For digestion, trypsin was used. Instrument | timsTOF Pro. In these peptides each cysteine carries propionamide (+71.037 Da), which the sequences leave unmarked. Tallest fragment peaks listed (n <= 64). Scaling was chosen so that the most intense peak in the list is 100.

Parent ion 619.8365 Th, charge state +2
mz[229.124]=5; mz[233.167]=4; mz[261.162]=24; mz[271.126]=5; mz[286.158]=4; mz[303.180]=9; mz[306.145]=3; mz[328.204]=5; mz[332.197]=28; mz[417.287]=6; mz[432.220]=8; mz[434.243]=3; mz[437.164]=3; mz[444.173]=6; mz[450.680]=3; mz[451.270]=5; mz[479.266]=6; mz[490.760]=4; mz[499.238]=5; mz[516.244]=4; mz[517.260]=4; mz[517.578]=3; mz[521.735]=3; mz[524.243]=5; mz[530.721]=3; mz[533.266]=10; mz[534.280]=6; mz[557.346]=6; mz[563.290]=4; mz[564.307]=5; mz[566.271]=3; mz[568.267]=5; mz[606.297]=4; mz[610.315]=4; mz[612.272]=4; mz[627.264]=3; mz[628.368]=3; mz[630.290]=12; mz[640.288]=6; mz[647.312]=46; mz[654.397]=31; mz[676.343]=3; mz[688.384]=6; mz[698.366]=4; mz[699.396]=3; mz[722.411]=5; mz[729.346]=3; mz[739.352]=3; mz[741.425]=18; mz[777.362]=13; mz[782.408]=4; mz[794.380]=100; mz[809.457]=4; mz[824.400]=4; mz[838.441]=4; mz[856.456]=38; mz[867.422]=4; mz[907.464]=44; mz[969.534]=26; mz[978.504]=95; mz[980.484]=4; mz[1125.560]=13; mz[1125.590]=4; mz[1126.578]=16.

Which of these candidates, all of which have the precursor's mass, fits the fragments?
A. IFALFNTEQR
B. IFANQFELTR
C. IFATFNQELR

Pick A, IFALFNTEQR. In terms of matched b and y ions, the counts are 11 for A, 6 for B and 6 for C.

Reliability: secure, 99%
Annotation: 794.38 (y6); 978.50 (y8); 647.31 (y5); 907.46 (y7); 332.20 (b3); 261.16 (b2); 777.36 (y6-NH3); 1125.56 (y9); 630.29 (y5-NH3); 533.27 (y4); 303.18 (y2); 432.22 (y3); 479.27 (int. FALF); 688.38 (b6-H2O); 516.24 (y4-NH3); 563.29 (y9++); 233.17 (a2)